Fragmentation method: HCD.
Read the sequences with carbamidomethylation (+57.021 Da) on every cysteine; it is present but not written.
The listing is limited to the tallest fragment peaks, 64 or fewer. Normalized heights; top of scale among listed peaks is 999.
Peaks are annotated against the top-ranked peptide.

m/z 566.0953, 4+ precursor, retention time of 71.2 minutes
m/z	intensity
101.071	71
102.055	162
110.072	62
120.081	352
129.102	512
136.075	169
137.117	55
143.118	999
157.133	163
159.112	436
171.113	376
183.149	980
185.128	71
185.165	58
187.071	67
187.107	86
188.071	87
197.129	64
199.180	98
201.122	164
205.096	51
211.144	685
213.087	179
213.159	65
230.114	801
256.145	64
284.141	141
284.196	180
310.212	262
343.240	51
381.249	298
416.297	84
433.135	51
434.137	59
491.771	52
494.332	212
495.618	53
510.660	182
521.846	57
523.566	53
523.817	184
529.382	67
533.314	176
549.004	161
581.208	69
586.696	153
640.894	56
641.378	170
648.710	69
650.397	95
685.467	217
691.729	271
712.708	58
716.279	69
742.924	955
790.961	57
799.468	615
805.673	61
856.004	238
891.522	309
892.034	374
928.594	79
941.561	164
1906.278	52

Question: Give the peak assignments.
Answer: 101.07 [Q immonium], 102.06 [E immonium], 143.12 [a(2)], 171.11 [b(2)], 284.20 [LVA internal], 310.21 [PLV internal], 343.24 [y(6)^2+], 381.25 [b(4)], 416.30 [y(3)], 494.33 [PLVAI internal], 495.62 [y(13)^3+], 523.57 [y(19)^4+], 529.38 [y(4)], 533.31 [y(14)^3+], 640.89 [y(11)-H2O^2+], 641.38 [y(11)-NH3^2+], 685.47 [y(6)], 742.92 [y(13)^2+], 790.96 [y(14)-NH3^2+], 799.47 [y(14)^2+], 856.00 [y(15)^2+], 891.52 [y(16)^2+], 928.59 [y(8)]

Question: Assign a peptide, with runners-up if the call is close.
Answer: GIPLVAIIGEQELKDGVIKLR - firm, 99%